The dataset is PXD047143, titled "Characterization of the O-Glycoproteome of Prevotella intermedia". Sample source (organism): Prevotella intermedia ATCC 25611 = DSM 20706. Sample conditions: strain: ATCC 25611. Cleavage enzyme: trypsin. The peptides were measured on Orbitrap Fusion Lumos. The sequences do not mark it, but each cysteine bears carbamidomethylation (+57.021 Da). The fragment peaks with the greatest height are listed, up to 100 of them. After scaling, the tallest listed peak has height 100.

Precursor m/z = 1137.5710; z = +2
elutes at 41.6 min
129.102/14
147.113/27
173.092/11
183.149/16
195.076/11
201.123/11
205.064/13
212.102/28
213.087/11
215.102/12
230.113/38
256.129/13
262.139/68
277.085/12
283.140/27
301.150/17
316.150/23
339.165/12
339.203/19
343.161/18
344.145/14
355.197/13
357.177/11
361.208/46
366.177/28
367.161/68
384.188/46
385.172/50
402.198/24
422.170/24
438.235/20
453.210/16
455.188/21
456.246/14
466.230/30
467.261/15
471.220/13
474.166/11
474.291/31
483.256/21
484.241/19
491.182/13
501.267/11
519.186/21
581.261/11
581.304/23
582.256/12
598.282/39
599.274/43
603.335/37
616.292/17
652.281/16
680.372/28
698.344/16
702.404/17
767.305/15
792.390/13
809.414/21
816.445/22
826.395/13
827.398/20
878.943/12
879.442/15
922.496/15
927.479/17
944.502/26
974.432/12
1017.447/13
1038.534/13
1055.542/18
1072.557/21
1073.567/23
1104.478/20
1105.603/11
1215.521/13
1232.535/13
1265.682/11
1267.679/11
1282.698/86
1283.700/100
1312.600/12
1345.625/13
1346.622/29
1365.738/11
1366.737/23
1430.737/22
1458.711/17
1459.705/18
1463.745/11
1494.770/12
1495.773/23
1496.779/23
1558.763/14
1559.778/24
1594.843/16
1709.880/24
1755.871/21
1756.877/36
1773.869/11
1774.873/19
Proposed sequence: QTATVDVEM[+15.9949]PIQQNVEIVDK as its M+1 isotope, 90%
Modified residues: oxidation on M9; Share of listed intensity explained: 60%; Cleavages seen: 16 of 19; Order taken from the database: Q1-T2, E8-M9, P10-I11
Matched peaks: 129.102 (y1-H2O) | 147.113 (y1) | 173.092 (int(TA)) | 201.123 (int(TV)) | 212.102 (b2-H2O) | 213.087 (b2-NH3) | 215.102 (int(VD)) | 230.113 (b2) | 262.139 (y2) | 277.085 (int(EM[+15.9949])) | 283.140 (b3-H2O) | 301.150 (b3) | 316.150 (int(TVD)) | 339.203 (int(PIQ)) | 343.161 (int(NVE)) | 344.145 (int(DVE)) | 361.208 (y3) | 384.188 (b4-H2O) | 385.172 (b4-NH3) | 402.198 (b4) | 456.246 (int(NVEI)) | 467.261 (int(PIQQ)) | 471.220 (int(QNVE)) | 474.291 (y4) | 483.256 (b5-H2O) | 484.241 (b5-NH3) | 491.182 (int(DVEM[+15.9949])) | 501.267 (b5) | 581.304 (int(PIQQN)) | 598.282 (b6-H2O) | 603.335 (y5) | 616.292 (b6) | 680.372 (int(PIQQNV)) | 702.404 (y6) | 816.445 (y7) | 826.395 (b8-H2O) | 827.398 (b8-H2O isotope) | 927.479 (y8-NH3) | 944.502 (y8) | 1055.542 (y9-NH3) | 1072.557 (y9) | 1073.567 (y9 isotope) | 1265.682 (y11-NH3) | 1282.698 (y11) | 1283.700 (y11 isotope) | 1312.600 (b12-NH3) | 1365.738 (y12-CH4SO) | 1366.737 (y12-CH4SO isotope) | 1494.770 (y13-CH4SO) | 1495.773 (y13-CH4SO isotope) | 1496.779 (y13-CH4SO 2nd isotope) | 1558.763 (y13) | 1559.778 (y13 isotope)
Likely also present: GM[+15.9949]ENAPTVILQSHIDMVCDK, charge 2, m/z 1137.53; its peaks: 205.064 (b2) | 422.170 (y3) | 519.186 (b5) | 652.281 (y5) | 767.305 (y6) | 1017.447 (y8) | 1104.478 (y9) | 1232.535 (y10) | 1345.625 (y11) | 1458.711 (y12) | 1755.871 (y15)